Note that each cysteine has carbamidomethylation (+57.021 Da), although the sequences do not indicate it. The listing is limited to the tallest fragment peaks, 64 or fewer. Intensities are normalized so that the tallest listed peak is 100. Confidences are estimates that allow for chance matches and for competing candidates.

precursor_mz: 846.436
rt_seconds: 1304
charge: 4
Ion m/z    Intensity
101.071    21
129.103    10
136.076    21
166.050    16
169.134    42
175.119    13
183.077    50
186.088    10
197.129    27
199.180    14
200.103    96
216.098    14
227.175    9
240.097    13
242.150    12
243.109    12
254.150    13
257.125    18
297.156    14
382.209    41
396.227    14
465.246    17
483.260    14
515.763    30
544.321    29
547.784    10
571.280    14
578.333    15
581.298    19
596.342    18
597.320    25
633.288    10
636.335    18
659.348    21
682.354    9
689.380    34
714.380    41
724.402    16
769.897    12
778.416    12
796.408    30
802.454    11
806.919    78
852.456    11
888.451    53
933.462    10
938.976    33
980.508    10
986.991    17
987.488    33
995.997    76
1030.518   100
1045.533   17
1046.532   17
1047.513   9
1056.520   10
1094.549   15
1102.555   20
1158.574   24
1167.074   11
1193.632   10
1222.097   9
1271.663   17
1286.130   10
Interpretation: AQPVGQTIQQQNVNTYGQGVLQPHHDLQQR (confidence 90%)
Modifications: none
Chemical formula: C144H228N48O47
Monoisotopic mass: 3381.6926 Da
Cleavages seen: 20 of 29
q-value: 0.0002
Protein's organism: Saccharomyces cerevisiae
Residues whose order the peaks leave open: A1-Q2, G5-T7, I8-Q11, G19-V20, L27-Q29
Peak annotations: immonium Q = 101.071 | immonium Y = 136.076 | int PV-CO = 169.134 | y1 = 175.119 | b2-NH3 = 183.077 | int GQ = 186.088 | int PV = 197.129 | b2 = 200.103 | int NT = 216.098 | int IQ = 242.150 | int QN = 243.109 | int PVG = 254.150 | int QQ = 257.125 | b3 = 297.156 | int QPVG = 382.209 | b4 = 396.227 | int PVGQT = 483.260 | y8 2+ = 515.763 | y4 = 544.321 | y9-NH3 2+ = 571.280 | int PVGQTI = 596.342 | y10 2+ = 636.335 | y5 = 659.348 | b7 = 682.354 | y12 2+ = 714.380 | y13-NH3 2+ = 769.897 | y13 2+ = 778.416 | y6 = 796.408 | y14 2+ = 806.919 | y15 2+ = 888.451 | y7 = 933.462 | y16 2+ = 938.976 | y17-H2O 2+ = 986.991 | y17-NH3 2+ = 987.488 | y17 2+ = 995.997 | y8 = 1030.518 | y18 2+ = 1045.533 | y19 2+ = 1102.555 | y9 = 1158.574 | y21-NH3 2+ = 1222.097 | y10 = 1271.663 | y22-NH3 2+ = 1286.130

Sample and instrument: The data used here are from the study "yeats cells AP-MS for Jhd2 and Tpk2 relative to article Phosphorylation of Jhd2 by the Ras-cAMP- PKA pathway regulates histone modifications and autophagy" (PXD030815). The sample comes from Saccharomyces cerevisiae. Sample conditions: material: affinity-purified protein complexes from cell lysate; medium: YPD rich medium; time: grown to OD600 1.0; extract: anti-FLAG or IgG bead affinity purification, on-bead trypsin digest. Digestion enzyme: trypsin. Measured on Q Exactive HF (HCD).